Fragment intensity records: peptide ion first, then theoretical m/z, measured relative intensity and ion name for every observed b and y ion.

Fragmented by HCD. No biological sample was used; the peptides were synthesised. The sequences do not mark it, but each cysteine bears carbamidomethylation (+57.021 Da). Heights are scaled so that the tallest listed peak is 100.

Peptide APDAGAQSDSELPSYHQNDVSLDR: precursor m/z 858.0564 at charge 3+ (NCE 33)
169.097 46 b2
175.119 80 y1
284.124 74 b3
355.161 23 b4
412.183 37 b5
490.262 32 y4
542.263 21 y9++
589.330 32 y5
623.794 19 y10++
715.837 83 y12++
772.379 21 y13++
818.400 39 y7
880.416 27 y15++
946.459 43 y8
981.445 25 y17++
1083.518 42 y9
1109.504 51 y20++
1246.581 22 y10
1333.613 31 y11
1430.666 100 y12

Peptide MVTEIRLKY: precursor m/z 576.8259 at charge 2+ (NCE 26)
182.081 20 y1
231.116 38 b2
310.176 7 y2
332.164 7 b3
461.206 3 b4
461.771 36 y7++
486.289 10 b8++
511.306 9 y8++
579.361 7 y4
692.445 12 y5
730.392 4 b6
821.488 16 y6
843.476 7 b7
922.536 100 y7
1021.604 12 y8

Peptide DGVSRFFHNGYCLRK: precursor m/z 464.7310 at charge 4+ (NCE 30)
147.113 43 y1
173.056 12 b2
272.124 2 b3
288.668 4 y4++
303.214 4 y2
349.843 11 y8+++
398.710 11 y6++
416.298 12 y3
455.732 37 y7++
473.730 10 b8++
499.923 4 y11+++
515.257 5 b5
524.261 29 y8++
528.933 100 y12+++
530.752 3 b9++
559.262 9 b10++
561.956 47 y13+++
570.604 5 b14+++
576.329 21 y4
580.963 57 y14+++
662.326 3 b6
671.330 3 y10++
739.392 4 y5
749.380 5 y11++
796.413 10 y6
809.394 6 b7
910.456 8 y7

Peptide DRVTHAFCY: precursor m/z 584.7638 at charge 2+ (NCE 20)
182.081 1 y1
272.135 1 b2
305.159 1 b5++
340.677 8 b6++
342.112 45 y2
371.204 2 b3
414.212 13 b7++
472.251 6 b4
489.180 16 y3
494.227 100 b8++
527.250 18 y8++
560.217 6 y4
609.310 20 b5
680.347 23 b6
697.276 5 y5
798.324 2 y6
827.416 37 b7
897.392 2 y7
987.447 1 b8

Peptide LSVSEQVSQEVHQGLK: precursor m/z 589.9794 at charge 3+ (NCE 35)
147.113 76 y1
159.113 45 y3++
201.123 76 b2
260.197 17 y2
300.192 6 b3
317.218 17 y3
445.277 32 y4
513.272 15 y9++
562.807 14 y10++
582.336 46 y5
626.836 12 y11++
644.325 7 b6
681.404 25 y6
691.357 21 y12++
734.873 46 y13++
784.407 22 y14++
810.447 31 y7
827.923 16 y15++
938.505 22 y8
1025.537 100 y9
1124.606 33 y10
1252.664 9 y11

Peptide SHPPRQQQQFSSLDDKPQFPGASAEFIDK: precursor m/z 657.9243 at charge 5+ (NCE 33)
147.113 19 y1
225.098 100 b2
261.650 1 y4++
262.140 30 y2
322.151 3 b3
326.171 2 y5++
375.224 13 y3
416.215 3 b7++
441.218 2 b11+++
480.244 6 b8++
517.761 17 y10++
522.292 23 y4
544.273 15 b9++
591.295 2 y11++
617.807 10 b10++
651.335 21 y5
661.323 6 b11++
702.344 2 b18+++
704.839 6 b12++
722.372 15 y6
751.366 6 b19+++
761.381 3 b13++
809.404 17 y7
818.895 5 b14++
825.412 2 y15++
826.403 3 b22+++
876.408 6 b15++
880.441 6 y8
937.463 13 y9
1034.515 11 y10

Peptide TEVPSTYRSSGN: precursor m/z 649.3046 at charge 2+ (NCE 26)
133.061 1 y1
190.082 1 y2
231.098 65 b2
277.114 1 y3
330.166 17 b3
364.146 1 y4
427.219 1 b4
484.725 60 y9++
520.247 1 y5
534.259 19 y10++
683.311 3 y6
784.358 4 y7
871.390 8 y8
934.463 1 b8
968.443 100 y9
1021.495 1 b9
1067.512 9 y10
1108.527 1 b10